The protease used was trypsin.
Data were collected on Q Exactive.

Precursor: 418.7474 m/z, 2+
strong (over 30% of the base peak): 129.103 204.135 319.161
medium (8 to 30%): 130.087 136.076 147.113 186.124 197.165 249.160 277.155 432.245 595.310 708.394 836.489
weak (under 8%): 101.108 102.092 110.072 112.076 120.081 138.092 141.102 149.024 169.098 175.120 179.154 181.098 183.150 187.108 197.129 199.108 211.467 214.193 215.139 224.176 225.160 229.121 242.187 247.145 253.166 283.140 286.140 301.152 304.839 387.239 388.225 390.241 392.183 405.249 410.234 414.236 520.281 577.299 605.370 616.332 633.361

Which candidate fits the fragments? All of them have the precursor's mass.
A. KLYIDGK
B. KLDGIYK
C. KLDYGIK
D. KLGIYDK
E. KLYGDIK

Option A, KLYIDGK.

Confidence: 0.99
Annotated peaks: 101.11 a1, 129.10 y1-H2O, 130.09 y1-NH3, 136.08 Imm-Y, 147.11 y1, 186.12 y2-H2O, 187.11 y2-NH3, 204.14 y2, 214.19 a2, 224.18 b2-H2O, 225.16 b2-NH3, 229.12 ID internal, 242.19 b2, 249.16 LY-CO internal, 277.16 LY internal, 286.14 IDG internal, 301.15 y3-H2O, 319.16 y3, 387.24 b3-H2O, 388.23 b3-NH3, 390.24 LYI internal, 392.18 YID internal, 405.25 b3, 410.23 precursor-NH3++, 414.24 y4-H2O, 432.25 y4, 577.30 y5-H2O, 595.31 y5, 605.37 a5, 616.33 b5-NH3, 633.36 b5, 708.39 y6, 836.49 precursor